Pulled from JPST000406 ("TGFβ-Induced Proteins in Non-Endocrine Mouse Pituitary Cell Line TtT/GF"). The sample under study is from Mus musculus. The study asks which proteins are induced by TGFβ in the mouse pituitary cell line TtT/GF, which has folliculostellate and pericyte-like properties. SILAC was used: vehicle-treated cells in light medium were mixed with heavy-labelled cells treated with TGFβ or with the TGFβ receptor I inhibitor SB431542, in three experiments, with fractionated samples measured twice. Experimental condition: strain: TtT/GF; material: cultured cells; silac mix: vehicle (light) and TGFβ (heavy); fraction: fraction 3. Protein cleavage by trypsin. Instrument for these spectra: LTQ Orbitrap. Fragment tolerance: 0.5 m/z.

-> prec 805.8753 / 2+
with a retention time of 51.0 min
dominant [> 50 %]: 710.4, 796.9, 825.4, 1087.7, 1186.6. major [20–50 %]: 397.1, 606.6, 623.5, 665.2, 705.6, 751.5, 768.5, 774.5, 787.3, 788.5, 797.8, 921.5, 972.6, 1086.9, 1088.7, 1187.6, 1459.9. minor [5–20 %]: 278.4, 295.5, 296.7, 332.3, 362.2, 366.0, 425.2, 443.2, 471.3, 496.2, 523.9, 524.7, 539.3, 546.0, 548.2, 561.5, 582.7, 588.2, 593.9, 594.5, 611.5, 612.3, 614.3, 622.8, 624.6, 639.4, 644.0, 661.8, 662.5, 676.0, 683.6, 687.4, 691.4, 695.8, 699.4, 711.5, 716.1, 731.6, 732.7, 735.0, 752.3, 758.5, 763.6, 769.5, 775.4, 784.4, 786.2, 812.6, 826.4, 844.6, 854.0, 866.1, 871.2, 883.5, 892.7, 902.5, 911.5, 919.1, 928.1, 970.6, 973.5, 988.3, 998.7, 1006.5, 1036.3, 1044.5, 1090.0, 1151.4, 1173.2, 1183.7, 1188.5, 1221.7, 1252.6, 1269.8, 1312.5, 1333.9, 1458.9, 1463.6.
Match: GYGFVDFDSPSSAQK(+6.02) [very strong]
Precursor mass error: +0.3 ppm
Cleavages seen: 8 of 14
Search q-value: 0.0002
Organism: Mus musculus
Measured neutral mass: 1609.736 Da
What each peak is:
m/z 278.4: b3
m/z 425.2: b4
m/z 496.2: a5
m/z 593.9: y11^2
m/z 623.5: y6
m/z 624.6: y6 isotope
m/z 639.4: b6
m/z 710.4: y7
m/z 711.5: y7 isotope
m/z 768.5: b7-18 or y14-18^2
m/z 786.2: b7
m/z 796.9: prec-18^2
m/z 825.4: y8
m/z 826.4: y8 isotope
m/z 883.5: b8-18
m/z 972.6: y9
m/z 973.5: y9 isotope
m/z 988.3: b9
m/z 1087.7: y10
m/z 1088.7: y10 isotope
m/z 1186.6: y11
m/z 1187.6: y11 isotope
m/z 1312.5: b13-18
m/z 1458.9: b14